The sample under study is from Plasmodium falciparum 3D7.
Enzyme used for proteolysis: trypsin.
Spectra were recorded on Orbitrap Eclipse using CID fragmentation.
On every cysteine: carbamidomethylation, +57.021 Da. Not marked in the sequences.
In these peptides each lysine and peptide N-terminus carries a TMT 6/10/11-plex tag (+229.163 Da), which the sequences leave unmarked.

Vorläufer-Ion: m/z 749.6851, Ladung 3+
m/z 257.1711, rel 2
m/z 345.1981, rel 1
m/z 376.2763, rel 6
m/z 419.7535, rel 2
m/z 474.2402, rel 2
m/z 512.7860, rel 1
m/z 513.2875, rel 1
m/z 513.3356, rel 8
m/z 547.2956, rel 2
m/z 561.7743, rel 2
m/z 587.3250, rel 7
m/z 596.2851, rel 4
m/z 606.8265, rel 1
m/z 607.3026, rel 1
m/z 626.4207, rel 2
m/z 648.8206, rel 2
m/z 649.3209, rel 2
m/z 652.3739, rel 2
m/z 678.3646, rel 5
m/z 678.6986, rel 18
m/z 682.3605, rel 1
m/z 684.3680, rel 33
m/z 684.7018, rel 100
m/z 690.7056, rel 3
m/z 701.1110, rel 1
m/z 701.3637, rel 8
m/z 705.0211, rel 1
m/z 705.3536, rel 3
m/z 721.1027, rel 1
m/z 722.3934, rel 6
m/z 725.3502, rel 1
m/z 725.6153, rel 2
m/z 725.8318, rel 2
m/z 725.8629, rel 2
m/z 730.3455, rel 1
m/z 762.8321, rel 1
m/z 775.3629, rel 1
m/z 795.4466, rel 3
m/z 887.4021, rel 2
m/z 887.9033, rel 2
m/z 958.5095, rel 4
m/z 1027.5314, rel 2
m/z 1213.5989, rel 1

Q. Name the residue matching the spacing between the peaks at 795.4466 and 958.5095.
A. Peak-to-peak difference 163.0629; matches tyrosine (Y), residue mass 163.0633.

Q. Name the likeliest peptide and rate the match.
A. TTYSLYS[Phospho]GET[Phospho]ELHK
Confidence: 0.99

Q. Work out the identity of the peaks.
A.
  376.2763 y1
  513.3356 y2
  257.1711 y2²⁺
  626.4207 y3
  561.7743 y7²⁺
  682.3605 b4
  795.4466 b5
  958.5095 b6
  419.7535 y5-H3PO4²⁺
  512.7860 y7-H3PO4²⁺
  596.2851 y8-H3PO4²⁺
  1027.5314 b7-H3PO4
  1213.5989 b9-H3PO4
  887.4021 b13-H3PO4²⁺
  513.2875 y7-H3PO4²⁺ iso1
  887.9033 b13-H3PO4²⁺ iso1

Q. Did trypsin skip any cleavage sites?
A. Missed sites: 0.